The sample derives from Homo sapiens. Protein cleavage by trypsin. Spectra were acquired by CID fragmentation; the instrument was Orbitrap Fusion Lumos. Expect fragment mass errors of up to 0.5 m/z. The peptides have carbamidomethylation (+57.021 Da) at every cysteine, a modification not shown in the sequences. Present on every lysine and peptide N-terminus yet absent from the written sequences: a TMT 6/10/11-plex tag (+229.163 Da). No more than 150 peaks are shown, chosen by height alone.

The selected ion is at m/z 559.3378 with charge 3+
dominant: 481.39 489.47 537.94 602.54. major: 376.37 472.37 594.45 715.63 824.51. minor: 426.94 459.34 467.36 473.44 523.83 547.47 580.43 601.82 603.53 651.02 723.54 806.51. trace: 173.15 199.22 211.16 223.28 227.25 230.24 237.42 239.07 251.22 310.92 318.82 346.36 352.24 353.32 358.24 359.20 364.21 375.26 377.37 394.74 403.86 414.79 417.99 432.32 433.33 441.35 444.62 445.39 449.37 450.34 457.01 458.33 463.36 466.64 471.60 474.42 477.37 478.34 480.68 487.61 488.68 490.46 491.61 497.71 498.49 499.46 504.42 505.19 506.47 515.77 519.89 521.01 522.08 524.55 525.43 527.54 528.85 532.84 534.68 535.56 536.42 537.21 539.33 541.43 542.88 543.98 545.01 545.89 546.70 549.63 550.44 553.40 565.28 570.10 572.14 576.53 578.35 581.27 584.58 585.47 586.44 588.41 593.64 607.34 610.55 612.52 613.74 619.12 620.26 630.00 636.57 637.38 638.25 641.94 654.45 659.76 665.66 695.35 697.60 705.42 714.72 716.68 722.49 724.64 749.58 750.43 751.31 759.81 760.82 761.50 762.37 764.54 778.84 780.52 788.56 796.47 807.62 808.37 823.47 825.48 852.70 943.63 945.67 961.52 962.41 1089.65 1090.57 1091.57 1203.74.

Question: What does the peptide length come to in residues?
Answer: The peptide is 11 residues long.

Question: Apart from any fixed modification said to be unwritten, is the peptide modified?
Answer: No modification to report.

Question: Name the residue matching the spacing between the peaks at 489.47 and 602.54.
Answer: Gap of 113.07 observed, consistent with residue mass 113.08 for leucine or isoleucine (L/I).

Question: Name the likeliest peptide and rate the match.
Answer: GMFASTHLILK (99%)

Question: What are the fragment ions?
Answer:
y1: 376.37
y1 iso1: 377.37
y5++: 426.94
b7-H2O++ or y2-NH3: 472.37
b7++: 481.39
y2: 489.47
y2 iso1: 490.46
b8-H2O++: 528.85
b8++: 537.94
parent-H2O+++: 553.40
b9++: 594.45
y3: 602.54
y3 iso1: 603.53
b4: 636.57
b4 iso1: 637.38
b10++: 651.02
y4: 715.63
y4 iso1: 716.68
b5: 723.54
b5 iso1: 724.64
b6-H2O: 806.51
b6-H2O iso1: 807.62
b6: 824.51
b6 iso1: 825.48
b7: 961.52
b7 iso1: 962.41

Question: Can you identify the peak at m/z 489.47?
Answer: What appears at m/z 489.47 is y2, namely the last 2 residues (LK), charge 1+.